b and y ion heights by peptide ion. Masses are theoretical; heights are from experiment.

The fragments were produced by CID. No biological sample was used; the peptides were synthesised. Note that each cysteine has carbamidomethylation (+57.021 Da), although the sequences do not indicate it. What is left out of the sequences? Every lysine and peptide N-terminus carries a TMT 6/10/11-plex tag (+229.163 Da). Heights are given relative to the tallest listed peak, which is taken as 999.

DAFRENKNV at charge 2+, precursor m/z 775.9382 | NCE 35
345.197 40 b1+
563.303 10 b3+
589.387 20 y3+
603.843 999 y8++
660.377 70 b7++
703.430 80 y4+
717.399 350 b8++
719.404 30 b4+
832.473 30 y5+
848.446 30 b5+
962.489 20 b6+
1206.679 40 y8+

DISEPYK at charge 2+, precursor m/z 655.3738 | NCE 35
345.197 370 b1+
376.276 160 y1+
383.221 20 y4++
458.281 190 b2+
483.279 10 y6++
539.339 70 y2+
545.313 200 b3+
636.392 999 y3+
674.356 609 b4+
765.434 100 y4+
771.409 40 b5+
852.466 310 y5+
934.472 90 b6+
965.551 250 y6+

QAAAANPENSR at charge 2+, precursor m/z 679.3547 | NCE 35
262.151 50 y2+
358.229 589 b1+
358.670 110 y6++
376.194 300 y3+
429.266 410 b2+
465.225 10 y9++
500.303 519 b3+
505.237 30 y4+
571.340 400 b4+
602.289 400 y5+
642.377 430 b5+
716.332 230 y6+
756.420 999 b6+
787.369 370 y7+
853.473 10 b7+
858.406 629 y8+
929.444 519 y9+
982.516 350 b8+
1000.481 839 y10+
1096.558 70 b9+
1183.590 110 b10+